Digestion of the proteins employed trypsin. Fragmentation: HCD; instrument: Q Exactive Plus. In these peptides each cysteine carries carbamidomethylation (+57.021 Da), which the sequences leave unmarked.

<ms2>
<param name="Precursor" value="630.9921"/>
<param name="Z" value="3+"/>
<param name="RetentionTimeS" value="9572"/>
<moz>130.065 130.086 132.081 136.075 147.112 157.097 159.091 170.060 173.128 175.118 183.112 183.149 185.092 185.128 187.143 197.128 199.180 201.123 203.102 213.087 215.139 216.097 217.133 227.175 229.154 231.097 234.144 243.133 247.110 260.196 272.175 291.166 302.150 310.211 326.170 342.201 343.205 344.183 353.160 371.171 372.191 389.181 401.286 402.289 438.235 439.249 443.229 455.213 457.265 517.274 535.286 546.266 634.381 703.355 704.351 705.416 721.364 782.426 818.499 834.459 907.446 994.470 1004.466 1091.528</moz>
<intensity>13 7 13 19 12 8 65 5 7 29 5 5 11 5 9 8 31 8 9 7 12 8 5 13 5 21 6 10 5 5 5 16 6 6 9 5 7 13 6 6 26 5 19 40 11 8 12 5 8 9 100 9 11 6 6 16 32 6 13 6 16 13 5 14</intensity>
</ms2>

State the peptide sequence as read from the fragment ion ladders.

A precursor at m/z 630.9921 with charge 3+ means a neutral mass of 1889.954 Da.

The y-ion series, read from the C-terminus, with a start of 19.018 (water plus a proton):
y1 147.112: +128.094 = K
y2 234.144: +87.032 = S
y3 291.166: +57.022 = G
y4 438.235: +147.069 = F
y5 535.286: +97.051 = P
y6 721.364: +186.078 = W
y7 907.446: +186.082 = W
y8 994.470: +87.024 = S
y9 1091.528: +97.058 = P
Gap between the last y ion and the whole peptide (MH+): 799.43 = a stretch of undetermined residues

Beginning at a proton (1.007), read the b ions from the N-terminus:
b2 227.175: +226.168 = tentatively L/I + L/I
b4 457.265: +230.090 = a gap that fits E + T, or M + V (order open)

Joining the ladders at b 457.265 and y 1091.528: 343.18 = a stretch of undetermined residues

That gives {226.168}{230.090}{343.18}PSWWPFGSK; these steps do not settle the rest.

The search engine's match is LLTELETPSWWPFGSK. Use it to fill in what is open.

The gap of 226.168 is LL, calculated 226.168.
The gap of 230.090 is TE, calculated 230.090.
The gap of 343.18 is LET, calculated 343.174.
Total: 1889.956 Da calculated, 1889.954 Da from the precursor.

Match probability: 99%
Fragment annotation: 130.09 = y1-NH3+; 147.11 = y1+; 157.10 = internal PS-CO; 159.09 = imm. W; 185.09 = internal PS; 187.14 = internal LT-CO; 197.13 = internal LT-H2O; 199.18 = a2+; 203.10 = internal TE-CO; 213.09 = internal TE-H2O; 215.14 = internal LT; 227.18 = b2+; 231.10 = internal TE; 234.14 = y2+; 243.13 = internal EL; 291.17 = y3+; 302.15 = internal PFG; 310.21 = b3-H2O+; 326.17 = internal LTE-H2O; 344.18 = internal LTE; 353.16 = internal PSW-H2O; 371.17 = internal PSW; 389.18 = internal PFGS; 438.24 = y4+; 439.25 = b4-H2O+; 457.27 = b4+; 517.27 = y5-H2O+; 535.29 = y5+; 546.27 = y9++; 703.36 = y6-H2O+; 721.36 = y6+; 782.43 = b7-H2O+; 907.45 = y7+; 994.47 = y8+; 1091.53 = y9+